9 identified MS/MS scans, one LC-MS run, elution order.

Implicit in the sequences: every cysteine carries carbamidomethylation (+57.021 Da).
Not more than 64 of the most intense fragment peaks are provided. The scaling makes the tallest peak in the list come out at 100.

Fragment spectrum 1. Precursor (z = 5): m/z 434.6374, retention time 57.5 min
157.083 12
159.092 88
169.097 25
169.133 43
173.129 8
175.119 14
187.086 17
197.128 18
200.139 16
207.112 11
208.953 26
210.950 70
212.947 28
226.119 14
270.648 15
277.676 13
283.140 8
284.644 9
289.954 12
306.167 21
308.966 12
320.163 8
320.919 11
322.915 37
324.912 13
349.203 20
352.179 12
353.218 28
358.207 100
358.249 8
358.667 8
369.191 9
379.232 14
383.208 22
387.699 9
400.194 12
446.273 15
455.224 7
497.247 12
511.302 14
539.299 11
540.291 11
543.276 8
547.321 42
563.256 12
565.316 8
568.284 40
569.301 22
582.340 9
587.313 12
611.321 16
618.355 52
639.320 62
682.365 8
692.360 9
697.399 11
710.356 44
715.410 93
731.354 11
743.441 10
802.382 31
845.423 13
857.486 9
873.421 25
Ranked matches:
#1 AKPVWYAGRDPAAAPATGNKK - probable
Backbone bonds with an ion: 8 of 20
Explained peaks: W immonium (159.09); b2 (200.14); y7-H2O 2+ (349.20); y7 2+ (358.21); internal-RDP (369.19); b4-NH3 (379.23); internal-PVW (383.21); internal-AGRD (400.19); y4 (446.27); internal-KPVW (511.30); y5 (547.32); b5-NH3 (565.32); internal-PATGNK (569.30); b5 (582.34); y6 (618.36); b13 2+ (692.36); y7-H2O (697.40); y7 (715.41); y9 (857.49)

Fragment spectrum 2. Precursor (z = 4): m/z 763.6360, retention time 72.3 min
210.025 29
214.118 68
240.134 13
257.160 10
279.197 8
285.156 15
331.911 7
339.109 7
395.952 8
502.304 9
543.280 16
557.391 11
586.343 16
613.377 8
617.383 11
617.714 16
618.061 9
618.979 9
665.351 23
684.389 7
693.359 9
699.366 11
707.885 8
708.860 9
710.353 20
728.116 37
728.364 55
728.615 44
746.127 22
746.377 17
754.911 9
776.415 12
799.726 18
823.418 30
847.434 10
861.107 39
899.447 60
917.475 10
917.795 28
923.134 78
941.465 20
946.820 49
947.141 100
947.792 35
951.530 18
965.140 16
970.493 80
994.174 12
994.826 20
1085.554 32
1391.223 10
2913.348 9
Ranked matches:
#1 AAAAADLANRSGESNTHQDIEEKDRLLR - probable
Backbone bonds with an ion: 12 of 27
Explained peaks: b3 (214.12); a4 (257.16); y4 2+ (279.20); b4 (285.16); y4 (557.39); y9 2+ (586.34); y11-NH3 2+ (699.37); y11 2+ (707.89); y25 4+ (710.35); y26 4+ (728.12); y26 4+ isotope (728.36); y26 4+ 2nd isotope (728.62); y12 2+ (776.42); y20 3+ (799.73); y21 3+ (823.42); y22 3+ (861.11); y23 3+ (899.45); y24 3+ (923.13); y25 3+ (946.82); y26 3+ (970.49); y27 3+ (994.17)

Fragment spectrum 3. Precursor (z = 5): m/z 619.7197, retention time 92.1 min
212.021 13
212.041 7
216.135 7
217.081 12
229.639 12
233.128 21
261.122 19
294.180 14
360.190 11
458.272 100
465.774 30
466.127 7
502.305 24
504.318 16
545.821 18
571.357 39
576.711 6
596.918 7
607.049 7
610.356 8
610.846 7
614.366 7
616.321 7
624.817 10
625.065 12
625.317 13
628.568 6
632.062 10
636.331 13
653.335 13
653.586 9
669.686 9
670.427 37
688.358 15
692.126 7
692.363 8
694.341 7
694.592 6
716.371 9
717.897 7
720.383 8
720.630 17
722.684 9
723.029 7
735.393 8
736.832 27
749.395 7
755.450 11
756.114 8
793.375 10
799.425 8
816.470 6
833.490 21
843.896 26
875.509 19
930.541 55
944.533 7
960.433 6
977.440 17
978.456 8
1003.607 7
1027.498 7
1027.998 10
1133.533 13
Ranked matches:
#1 DTNSKKMNLGVGAYRDDNGKPYVLPSVR - probable
Backbone bonds with an ion: 8 of 27
Explained peaks: b2 (217.08); y4 2+ (229.64); internal-PYV (360.19); y4 (458.27); y8 2+ (465.77); y5 (571.36); precursor-NH3 5+ (616.32); y17 3+ (636.33); y6 (670.43); y19 3+ (688.36); y14-H2O 2+ (799.43); y7-NH3 (816.47); y7 (833.49); y8 (930.54)

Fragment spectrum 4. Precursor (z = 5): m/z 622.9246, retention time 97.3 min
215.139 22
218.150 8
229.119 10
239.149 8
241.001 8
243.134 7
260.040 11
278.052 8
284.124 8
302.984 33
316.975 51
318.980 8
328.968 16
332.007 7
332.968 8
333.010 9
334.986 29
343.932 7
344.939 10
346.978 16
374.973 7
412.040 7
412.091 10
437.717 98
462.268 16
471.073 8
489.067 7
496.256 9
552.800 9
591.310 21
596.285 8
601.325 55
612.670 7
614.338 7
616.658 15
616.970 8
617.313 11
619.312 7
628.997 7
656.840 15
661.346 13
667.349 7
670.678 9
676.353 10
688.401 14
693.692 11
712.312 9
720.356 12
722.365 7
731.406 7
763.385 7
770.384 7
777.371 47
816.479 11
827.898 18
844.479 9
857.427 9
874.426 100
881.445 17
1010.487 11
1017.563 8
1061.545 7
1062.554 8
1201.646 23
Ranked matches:
#1 QKVEQNAAPSHTKFSIYPPIPGEESSLR - probable
Backbone bonds with an ion: 7 of 27
Explained peaks: b2-H2O (239.15); internal-PGE (284.12); y8 2+ (437.72); y4 (462.27); y5 (591.31); precursor-H2O 5+ (619.31); b18 3+ (676.35); y6 (720.36); y7 (777.37); y8 (874.43); b19 2+ (1062.55)
Probable co-eluting peptide: TLTGKTITLEVEPSDTIENVKAK, charge 4, m/z 622.59; its peaks: b2 (215.14); y2 (218.15); y6 (688.40); b8 (816.48); y9 (1017.56); y11 (1201.65)

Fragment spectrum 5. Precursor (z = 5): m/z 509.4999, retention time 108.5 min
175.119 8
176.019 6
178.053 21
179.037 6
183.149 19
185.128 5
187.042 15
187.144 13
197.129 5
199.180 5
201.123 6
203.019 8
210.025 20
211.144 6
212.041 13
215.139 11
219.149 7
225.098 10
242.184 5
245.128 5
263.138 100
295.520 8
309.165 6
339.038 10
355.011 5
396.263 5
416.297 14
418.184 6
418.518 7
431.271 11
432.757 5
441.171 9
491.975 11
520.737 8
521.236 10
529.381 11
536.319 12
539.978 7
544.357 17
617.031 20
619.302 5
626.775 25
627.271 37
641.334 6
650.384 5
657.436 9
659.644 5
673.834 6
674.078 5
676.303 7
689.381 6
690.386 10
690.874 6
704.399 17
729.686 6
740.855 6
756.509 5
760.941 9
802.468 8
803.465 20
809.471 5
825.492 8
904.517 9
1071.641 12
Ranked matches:
#1 MGLKGPLKTPIAAGHPSMNLLLRK - probable
Backbone bonds with an ion: 8 of 23
Explained peaks: y3 (416.30); y4 (529.38); y9 2+ (536.32); y15 3+ (539.98); y13 2+ (704.40); y6 (756.51); y14 2+ (760.94); y15 2+ (809.47); b8 (825.49); y9 (1071.64)

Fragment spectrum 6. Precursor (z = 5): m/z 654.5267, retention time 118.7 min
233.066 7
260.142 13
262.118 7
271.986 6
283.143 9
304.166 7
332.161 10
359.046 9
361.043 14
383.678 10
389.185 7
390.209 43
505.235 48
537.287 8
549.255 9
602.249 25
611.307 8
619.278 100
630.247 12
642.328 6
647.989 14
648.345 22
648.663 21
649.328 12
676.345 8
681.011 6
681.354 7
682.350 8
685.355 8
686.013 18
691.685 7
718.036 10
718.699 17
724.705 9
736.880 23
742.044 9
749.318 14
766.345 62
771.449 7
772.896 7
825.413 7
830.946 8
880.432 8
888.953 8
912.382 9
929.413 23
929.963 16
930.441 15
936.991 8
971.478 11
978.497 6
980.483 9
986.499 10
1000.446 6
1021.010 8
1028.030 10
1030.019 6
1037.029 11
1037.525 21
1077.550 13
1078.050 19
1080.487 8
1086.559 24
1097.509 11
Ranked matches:
#1 MKETAENYLGHTAKNAVITVPAYFNDSQR - confident
Backbone bonds with an ion: 14 of 28
Explained peaks: b2 (260.14); internal-FN (262.12); internal-PAY (332.16); y6 2+ (383.68); b3 (389.19); y3 (390.21); y4 (505.24); y9 2+ (549.26); y5-NH3 (602.25); y5 (619.28); b19 3+ (691.69); b20 3+ (724.71); y6-NH3 (749.32); y6 (766.35); b16 2+ (880.43); y7-NH3 (912.38); y7 (929.41); b17 2+ (929.96); b18 2+ (986.50); y8 (1000.45); b19-H2O 2+ (1028.03); b19 2+ (1037.03); b19 2+ isotope (1037.53); b20-H2O 2+ (1077.55); b20-NH3 2+ (1078.05); b9 (1080.49); b20 2+ (1086.56); y9 (1097.51)

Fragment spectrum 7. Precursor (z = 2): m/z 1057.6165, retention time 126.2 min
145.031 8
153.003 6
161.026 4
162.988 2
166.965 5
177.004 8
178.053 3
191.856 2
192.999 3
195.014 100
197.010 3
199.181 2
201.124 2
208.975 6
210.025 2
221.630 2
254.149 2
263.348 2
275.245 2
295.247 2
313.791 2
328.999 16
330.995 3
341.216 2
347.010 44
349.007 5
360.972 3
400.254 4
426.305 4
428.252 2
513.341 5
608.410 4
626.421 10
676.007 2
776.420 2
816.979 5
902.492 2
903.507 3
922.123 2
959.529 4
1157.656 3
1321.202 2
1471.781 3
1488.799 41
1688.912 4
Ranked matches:
#1 LLKASIPFSVVGSNQLIEAK - probable
Backbone bonds with an ion: 6 of 19
Explained peaks: a2 (199.18); y2-NH3 (201.12); internal-LKAS (400.25); b4 (426.31); b5 (513.34); b6-H2O (608.41); b6 (626.42); y8 (902.49); y9 (959.53); y11 (1157.66); y14-NH3 (1471.78); y14 (1488.80); y16 (1688.91)

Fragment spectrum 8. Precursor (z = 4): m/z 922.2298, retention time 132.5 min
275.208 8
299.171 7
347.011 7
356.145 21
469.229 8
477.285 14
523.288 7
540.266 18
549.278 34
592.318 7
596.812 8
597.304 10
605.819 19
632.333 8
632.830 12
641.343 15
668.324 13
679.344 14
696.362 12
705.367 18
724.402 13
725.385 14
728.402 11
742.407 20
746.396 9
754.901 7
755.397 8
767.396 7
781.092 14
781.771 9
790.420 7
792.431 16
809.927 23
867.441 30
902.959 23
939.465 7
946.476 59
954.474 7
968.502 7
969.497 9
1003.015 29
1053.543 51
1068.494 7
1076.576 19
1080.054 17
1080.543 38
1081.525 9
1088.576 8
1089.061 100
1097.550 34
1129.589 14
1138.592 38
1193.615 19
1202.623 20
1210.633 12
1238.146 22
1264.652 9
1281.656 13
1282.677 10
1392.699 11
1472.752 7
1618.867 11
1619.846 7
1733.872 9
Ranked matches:
#1 QSKPVTTPEEIAQVATISANGDKDIGNIISDAM[Oxidation]KK - probable
Backbone bonds with an ion: 9 of 34
Explained peaks: y2 (275.21); internal-AQV (299.17); internal-PEE (356.15); internal-PEEI (469.23); b5-NH3 (523.29); b10-H2O 2+ (540.27); b10 2+ (549.28); b11-H2O 2+ (596.81); b11-NH3 2+ (597.30); b11 2+ (605.82); b12-H2O 2+ (632.33); b12-NH3 2+ (632.83); b12 2+ (641.34); internal-PEEIAQ (668.32); b13-H2O 2+ (696.36); b13 2+ (705.37); b7-H2O (724.40); b7-NH3 (725.39); b7 (742.41); b14 2+ (754.90); b14 2+ isotope (755.40); b15 2+ (790.42); b9 (968.50); b9 isotope (969.50); b21-NH3 2+ (1053.54); y21-H2O 2+ (1080.54); b10 (1097.55); b11-NH3 (1193.62); b11 (1210.63); b12-NH3 (1264.65); b13-NH3 (1392.70); y28 2+ (1472.75)

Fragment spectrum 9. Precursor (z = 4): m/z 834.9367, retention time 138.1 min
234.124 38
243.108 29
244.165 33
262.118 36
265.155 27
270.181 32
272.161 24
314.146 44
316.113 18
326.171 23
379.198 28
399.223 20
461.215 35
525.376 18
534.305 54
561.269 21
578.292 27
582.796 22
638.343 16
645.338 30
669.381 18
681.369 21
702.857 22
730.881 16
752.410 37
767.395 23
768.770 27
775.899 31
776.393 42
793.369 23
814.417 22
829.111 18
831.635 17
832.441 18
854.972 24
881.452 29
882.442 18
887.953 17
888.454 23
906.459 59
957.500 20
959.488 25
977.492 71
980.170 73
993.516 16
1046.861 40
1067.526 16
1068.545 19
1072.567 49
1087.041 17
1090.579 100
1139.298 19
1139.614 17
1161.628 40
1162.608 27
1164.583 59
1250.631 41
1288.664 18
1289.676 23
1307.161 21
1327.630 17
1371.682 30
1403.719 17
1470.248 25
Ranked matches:
#1 VVAEPVELAQEFRKFDLNSPWEAFPVYR - probable
Backbone bonds with an ion: 12 of 27
Explained peaks: b3 (270.18); internal-EPV (326.17); b4 (399.22); y4 (534.31); y9 2+ (582.80); y5 (681.37); y12-H2O 2+ (730.88); y6 (752.41); y7 (881.45); y24 3+ (980.17); y26 3+ (1046.86); y8 (1067.53); y9 (1164.58); y20 2+ (1250.63); y21 2+ (1307.16); y22 2+ (1371.68)

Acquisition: The study covers Homo sapiens and Mus musculus. The sample was digested using trypsin. Spectra were acquired on Q Exactive.